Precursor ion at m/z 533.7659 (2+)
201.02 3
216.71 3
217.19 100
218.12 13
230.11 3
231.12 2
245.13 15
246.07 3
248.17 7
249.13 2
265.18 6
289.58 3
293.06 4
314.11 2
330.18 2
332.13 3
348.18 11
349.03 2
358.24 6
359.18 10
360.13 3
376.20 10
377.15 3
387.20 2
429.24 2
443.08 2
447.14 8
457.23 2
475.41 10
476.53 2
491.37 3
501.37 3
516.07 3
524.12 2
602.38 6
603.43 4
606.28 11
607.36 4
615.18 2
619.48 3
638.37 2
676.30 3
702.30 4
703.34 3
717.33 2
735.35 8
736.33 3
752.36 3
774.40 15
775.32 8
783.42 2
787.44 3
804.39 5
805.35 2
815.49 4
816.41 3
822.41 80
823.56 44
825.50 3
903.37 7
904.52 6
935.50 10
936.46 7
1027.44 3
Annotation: 248.17 is y2, 376.20 is y3, 475.41 is y4, 606.28 is y5, 735.35 is y6, 822.41 is y7, 935.50 is y8, 245.13 is b2, 332.13 is b3, 230.11 is y2-H2O, 358.24 is y3-H2O, 457.23 is y4-H2O, 717.33 is y6-H2O, 804.39 is y7-H2O, 314.11 is b3-H2O, 903.37 is b8-NH3, 217.19 is a2, 359.18 is y3-NH3 or y6-H2O²⁺, 377.15 is y3+i, 476.53 is y4+i, 607.36 is y5+i, 736.33 is y6+i, 823.56 is y7+i, 936.46 is y8+i
Candidate: MISEMVQTK
Assignment confidence: high, 99%
PTMs: none | Elemental formula: C44H79N11O15S2 | Calculated mass: 1065.5199 Da | Precursor mass error: -2.4 ppm | Bond coverage: 7 of 8 | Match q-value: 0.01 | Residues the ladder does not order: T8-K9

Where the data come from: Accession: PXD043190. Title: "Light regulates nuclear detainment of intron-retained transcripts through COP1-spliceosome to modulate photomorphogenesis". Sample organism: Arabidopsis thaliana. Recorded for this sample: genotype: DCS5 overexpression (YFP tag); treatment: immunoprecipitation bait DCS5 (YFP tag). Proteolysis: trypsin. How were the spectra acquired? On Orbitrap Fusion, using HCD. Fragment m/z values are accurate only to about 0.5.